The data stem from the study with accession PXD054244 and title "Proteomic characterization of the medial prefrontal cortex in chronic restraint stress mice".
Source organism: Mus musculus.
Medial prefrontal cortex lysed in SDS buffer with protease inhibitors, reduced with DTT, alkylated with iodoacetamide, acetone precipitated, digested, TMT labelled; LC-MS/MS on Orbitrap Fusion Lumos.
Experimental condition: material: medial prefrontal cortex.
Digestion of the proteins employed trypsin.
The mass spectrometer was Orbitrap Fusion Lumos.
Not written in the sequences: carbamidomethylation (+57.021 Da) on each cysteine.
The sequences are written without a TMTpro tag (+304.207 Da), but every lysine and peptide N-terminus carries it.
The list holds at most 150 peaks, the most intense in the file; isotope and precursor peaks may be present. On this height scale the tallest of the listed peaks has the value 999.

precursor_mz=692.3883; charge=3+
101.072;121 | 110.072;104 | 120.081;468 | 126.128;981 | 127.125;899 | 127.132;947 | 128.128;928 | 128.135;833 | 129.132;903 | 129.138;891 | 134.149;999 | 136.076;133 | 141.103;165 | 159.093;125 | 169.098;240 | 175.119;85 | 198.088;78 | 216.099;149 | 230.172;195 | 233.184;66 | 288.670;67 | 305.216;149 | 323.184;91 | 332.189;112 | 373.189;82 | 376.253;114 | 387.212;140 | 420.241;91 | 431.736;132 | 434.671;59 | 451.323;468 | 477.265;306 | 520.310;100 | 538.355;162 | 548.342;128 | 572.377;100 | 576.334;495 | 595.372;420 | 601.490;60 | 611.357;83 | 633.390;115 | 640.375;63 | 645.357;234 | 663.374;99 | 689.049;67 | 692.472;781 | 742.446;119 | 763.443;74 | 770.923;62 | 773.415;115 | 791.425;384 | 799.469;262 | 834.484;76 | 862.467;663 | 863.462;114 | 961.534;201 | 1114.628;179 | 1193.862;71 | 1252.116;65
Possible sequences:
- DGVSQAVPAFGFGSK [99%]
Mods: only the fixed ones | Molecular formula: C82[13C]14H149N19[15N]4O27 | Calculated monoisotopic mass: 2074.1344 Da | Precursor error: +4.2 ppm | Explained intensity: 80% | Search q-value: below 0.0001 | Protein: Nucleoporin NUP42 (Nup42, Q8CIC2) | Residues: 209-223 | Measured neutral mass: 2074.143 Da | Stretches of unproven order: P8-F10
Ion assignments: [(451.32, "y1"), (538.36, "y2"), (595.37, "y3"), (742.45, "y4"), (799.47, "y5"), (1114.63, "y8"), (420.24, "b1"), (477.27, "b2"), (576.33, "b3"), (663.37, "b4"), (791.43, "b5"), (862.47, "b6"), (961.53, "b7"), (645.36, "b4-H2O"), (773.42, "b5-H2O"), (548.34, "a3"), (141.10, "int PA-CO"), (169.10, "int PA"), (198.09, "int SQ-H2O"), (216.10, "int SQ"), (373.19, "int PAFG"), (101.07, "Q immonium"), (120.08, "F immonium"), (305.22, "cleaved tag"), (126.13, "reporter"), (127.13, "reporter"), (127.13, "reporter"), (128.13, "reporter"), (128.14, "reporter"), (129.13, "reporter"), (129.14, "reporter"), (134.15, "reporter")]